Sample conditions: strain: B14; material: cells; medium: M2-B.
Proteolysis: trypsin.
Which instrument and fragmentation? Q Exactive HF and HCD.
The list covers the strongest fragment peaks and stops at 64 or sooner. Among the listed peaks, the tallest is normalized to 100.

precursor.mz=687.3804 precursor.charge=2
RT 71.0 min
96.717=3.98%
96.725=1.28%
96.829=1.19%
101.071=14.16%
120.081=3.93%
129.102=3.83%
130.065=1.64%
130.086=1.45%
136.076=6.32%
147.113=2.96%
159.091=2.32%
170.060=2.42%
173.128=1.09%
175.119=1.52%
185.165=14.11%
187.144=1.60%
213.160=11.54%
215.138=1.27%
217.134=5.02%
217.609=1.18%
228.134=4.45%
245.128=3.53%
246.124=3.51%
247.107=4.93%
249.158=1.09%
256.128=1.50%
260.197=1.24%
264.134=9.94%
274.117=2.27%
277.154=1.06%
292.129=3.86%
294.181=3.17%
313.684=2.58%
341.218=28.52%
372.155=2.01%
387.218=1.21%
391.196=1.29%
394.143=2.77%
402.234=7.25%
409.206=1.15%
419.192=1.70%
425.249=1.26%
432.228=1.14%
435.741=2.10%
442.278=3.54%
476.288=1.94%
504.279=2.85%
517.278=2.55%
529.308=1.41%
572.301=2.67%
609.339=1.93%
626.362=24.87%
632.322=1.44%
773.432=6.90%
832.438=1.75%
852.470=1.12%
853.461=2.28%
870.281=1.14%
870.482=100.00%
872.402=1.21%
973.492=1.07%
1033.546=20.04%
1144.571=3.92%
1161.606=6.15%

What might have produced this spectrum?
LVQYPFPSPLGR, 0.99

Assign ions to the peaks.
175.12,y(1) +R
442.28,y(4) +PLG
529.31,y(5) +S
626.36,y(6) +P
313.68,y(6)^2+
773.43,y(7) +F
387.22,y(7)^2+
870.48,y(8) +P
435.74,y(8)^2+
1033.55,y(9) +Y
517.28,y(9)^2+
1161.61,y(10) +Q
213.16,b(2) +LV
341.22,b(3) +Q
504.28,b(4) +Y
425.25,y(4)-NH3
609.34,y(6)-NH3
852.47,y(8)-H2O
853.46,y(8)-NH3
1144.57,y(10)-NH3
572.30,y(10)-H2O^2+
185.17,a(2)
476.29,a(4)
217.13,PF-CO internal
228.13,VQ internal
245.13,PF internal
264.13,QY-CO internal
292.13,QY internal
391.20,VQY internal
101.07,imm(Q)
120.08,imm(F)
136.08,imm(Y)